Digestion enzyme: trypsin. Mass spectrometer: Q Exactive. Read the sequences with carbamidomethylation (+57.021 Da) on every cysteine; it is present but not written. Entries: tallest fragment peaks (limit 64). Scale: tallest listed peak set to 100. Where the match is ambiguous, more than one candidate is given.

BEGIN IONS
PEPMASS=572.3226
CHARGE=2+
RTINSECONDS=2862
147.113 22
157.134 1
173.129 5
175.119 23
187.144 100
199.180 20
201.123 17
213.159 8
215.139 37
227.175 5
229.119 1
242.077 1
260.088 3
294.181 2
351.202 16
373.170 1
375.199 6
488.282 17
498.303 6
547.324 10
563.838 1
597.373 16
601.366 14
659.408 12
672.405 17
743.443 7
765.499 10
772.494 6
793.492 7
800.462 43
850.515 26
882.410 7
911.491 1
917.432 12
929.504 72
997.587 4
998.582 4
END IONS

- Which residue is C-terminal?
  Arginine (R)

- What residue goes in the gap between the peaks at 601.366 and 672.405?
  Measured gap 71.039 versus residue mass 71.037: a match to alanine (A).

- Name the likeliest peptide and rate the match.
  TIEGAAILAER (confident, 99%)

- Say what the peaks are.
  187.144 = a(2), 929.504 = y(9), 800.462 = y(8), 215.139 = b(2), 175.119 = y(1), 199.180 = IL-28 internal, 488.282 = y(4), 672.405 = y(6), 601.366 = y(5), 743.443 = y(7), 375.199 = y(3), 227.175 = IL internal, 911.491 = y(9)-18

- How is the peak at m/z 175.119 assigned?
  The peak at m/z 175.119 comes from y(1), that is, the last residue (R), charge 1+.

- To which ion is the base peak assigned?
  You are looking at a(2) at m/z 187.144, which corresponds to the first 2 residues (TI), charge 1+, minus CO.

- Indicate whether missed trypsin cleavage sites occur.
  No missed cleavages.